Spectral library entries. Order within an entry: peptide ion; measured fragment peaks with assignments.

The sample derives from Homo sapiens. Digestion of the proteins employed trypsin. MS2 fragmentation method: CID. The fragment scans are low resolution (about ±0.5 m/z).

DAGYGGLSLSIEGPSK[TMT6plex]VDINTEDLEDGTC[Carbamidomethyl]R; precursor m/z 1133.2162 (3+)
- 1637.9; 0.056 <y14 M+1>
- 1636.9; 0.070 <y14>
- 1538.8; 0.109 <y13 M+1>
- 1537.9; 0.120 <y13>
- 1497.0; 0.440
- 1487.7; 0.059
- 1469.0; 0.048
- 1468.4; 0.152
- 1453.8; 0.130
- 1440.0; 0.103
- 1424.8; 0.047
- 1423.6; 0.077
- 1422.7; 0.060 <y12>
- 1384.0; 0.307
- 1383.3; 0.507
- 1382.7; 0.138 <y23²⁺>
- 1374.1; 0.113 <y23-H2O²⁺>
- 1339.9; 0.420
- 1339.2; 0.122 <y22²⁺>
- 1310.6; 0.055 <y11 M+1>
- 1309.7; 0.160 <y11>
- 1283.7; 0.370
- 1282.9; 0.945 <y21²⁺>
- 1275.7; 0.058
- 1274.3; 0.199
- 1240.0; 0.510
- 1239.0; 0.133 <y20²⁺>
- 1220.6; 0.051 <b13>
- 1196.4; 0.074
- 1183.1; 1.000 <y19²⁺>
- 1174.5; 0.078
- 1173.7; 0.180 <y19-H2O²⁺>
- 1165.0; 0.070
- 1163.6; 0.079 <b12>
- 1145.5; 0.050
- 1118.5; 0.901
- 1101.7; 0.057
- 1095.3; 0.069 <y29³⁺>
- 1090.8; 0.142
- 1089.8; 0.318 <y17²⁺>
- 1071.8; 0.371
- 1065.7; 0.100
- 1053.1; 0.066
- 1045.7; 0.082
- 1036.3; 0.078 <b19-H2O²⁺>
- 1017.4; 0.054
- 1016.4; 0.051
- 999.1; 0.047
- 998.3; 0.135
- 931.2; 0.079 <b17²⁺>
- 922.4; 0.062 <b10 M+1>
- 921.5; 0.091 <b10>
- 903.4; 0.072
- 885.2; 0.049
- 873.0; 0.052
- 850.3; 0.072
- 834.4; 0.056 <b9>
- 817.4; 0.071
- 816.3; 0.109
- 703.3; 0.137 <b15²⁺ or b8-H2O>
- 686.2; 0.050
- 634.1; 0.084
- 608.1; 0.063
- 493.2; 0.148 <y4>
Chance of being right: 99%

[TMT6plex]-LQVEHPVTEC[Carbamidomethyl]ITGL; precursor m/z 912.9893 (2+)
- 1263.9; 0.046 <b9 M+1>
- 1262.7; 0.187 <b9>
- 1133.7; 0.053 <b8>
- 1126.5; 0.088 <y10>
- 1032.8; 0.417 <b7>
- 990.6; 0.081 <y9 M+1>
- 989.5; 0.326 <y9>
- 971.2; 0.047
- 904.4; 0.067
- 903.8; 0.106 <p-H2O²⁺>
- 899.6; 0.152
- 896.1; 0.057
- 895.0; 0.089
- 892.5; 0.062
- 891.6; 0.067
- 890.3; 0.091
- 889.4; 0.049
- 881.0; 0.067
- 873.1; 0.076
- 856.8; 0.441
- 847.6; 0.567 <b13²⁺>
- 838.5; 0.334
- 836.6; 0.941 <b5>
- 825.2; 0.058
- 819.5; 0.198 <b5-NH3>
- 818.8; 0.383
- 810.0; 0.943
- 808.4; 1.000
- 807.7; 0.059
- 805.0; 0.056
- 800.8; 0.082
- 799.2; 0.044
- 797.0; 0.185
- 794.3; 0.049 <y7 M+1>
- 793.3; 0.079 <y7>
- 783.2; 0.063
- 772.9; 0.328
- 768.5; 0.802 <b11²⁺>
- 763.8; 0.180
- 759.2; 0.073
- 754.5; 0.278
- 722.9; 0.545
- 713.9; 0.045
- 711.9; 0.822 <b10²⁺>
- 709.2; 0.047
- 708.2; 0.077
- 703.0; 0.103
- 700.3; 0.130 <b4 M+1>
- 699.3; 0.347 <b4>
- 698.4; 0.053
- 697.8; 0.143
- 666.5; 0.444
- 657.8; 0.172
- 632.0; 0.292 <b9²⁺>
- 622.8; 0.112
- 601.2; 0.105
- 587.3; 0.085
- 570.3; 0.069 <b3>
- 567.4; 0.055
- 563.3; 0.058 <y5>
- 558.4; 0.079
- 516.9; 0.123 <b7²⁺>
- 502.7; 0.048
- 418.8; 0.054
Chance of being right: 99%